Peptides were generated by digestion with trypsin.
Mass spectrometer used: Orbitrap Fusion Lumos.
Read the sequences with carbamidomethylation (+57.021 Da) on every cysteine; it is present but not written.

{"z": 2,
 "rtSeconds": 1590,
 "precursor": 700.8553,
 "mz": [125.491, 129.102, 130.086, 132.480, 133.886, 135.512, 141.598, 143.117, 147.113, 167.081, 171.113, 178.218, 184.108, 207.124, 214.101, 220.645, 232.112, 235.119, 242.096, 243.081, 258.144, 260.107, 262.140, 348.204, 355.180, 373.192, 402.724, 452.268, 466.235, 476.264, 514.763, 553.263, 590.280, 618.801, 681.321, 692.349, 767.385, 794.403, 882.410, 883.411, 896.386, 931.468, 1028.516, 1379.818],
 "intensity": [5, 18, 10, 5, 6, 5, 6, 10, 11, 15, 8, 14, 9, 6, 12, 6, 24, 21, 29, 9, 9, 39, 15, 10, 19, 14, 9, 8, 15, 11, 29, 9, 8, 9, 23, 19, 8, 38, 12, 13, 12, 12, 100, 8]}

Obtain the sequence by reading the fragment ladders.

A neutral mass of 1399.696 Da follows from the precursor at m/z 700.8553 with charge 2+.

y ladder, read from the C-terminal end, beginning with water plus a proton (19.018):
y1 147.113: +128.095 = K
y2 262.140: +115.027 = D
y4 553.263: +291.123 = a gap (could be Q + Y, in either order)
y5 681.321: +128.058 = Q
y6 794.403: +113.082 = L/I
y7 931.468: +137.065 = H
y8 1028.516: +97.048 = P
Whole peptide (MH+) minus the last y ion: 372.19 = a gap of unknown composition

Take a proton (1.007) as the start and read the b series from the N-terminus:
b2 260.107: +259.100 = a gap (could be C(+57.02) + V, or M + Q, in either order)
b3 373.192: +113.085 = L/I

Combined: [259.100]LPHLQ[291.123]DK. These steps give only the mass of each gap. L is written for L/I.

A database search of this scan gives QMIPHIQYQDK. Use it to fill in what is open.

The gap of 259.100 is QM, calculated 259.099.
The gap of 291.123 is YQ, calculated 291.122.
The whole peptide comes to 1399.692 Da, against 1399.696 measured.

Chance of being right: 99%
Marked peaks:
1028.516 → y8
260.107 → b2
794.403 → y6
242.096 → b2-H2O
514.763 → y8²⁺
232.112 → a2
681.321 → y5
235.119 → int. PH
355.180 → b3-H2O
129.102 → y1-H2O
262.140 → y2
466.235 → y7²⁺
373.192 → b3
931.468 → y7
147.113 → y1
476.264 → int. PHIQ
130.086 → y1-NH3
348.204 → int. IPH
553.263 → y4
618.801 → b10-H2O²⁺
243.081 → b2-NH3
767.385 → int. PHIQYQ
590.280 → b5-NH3
207.124 → int. PH-CO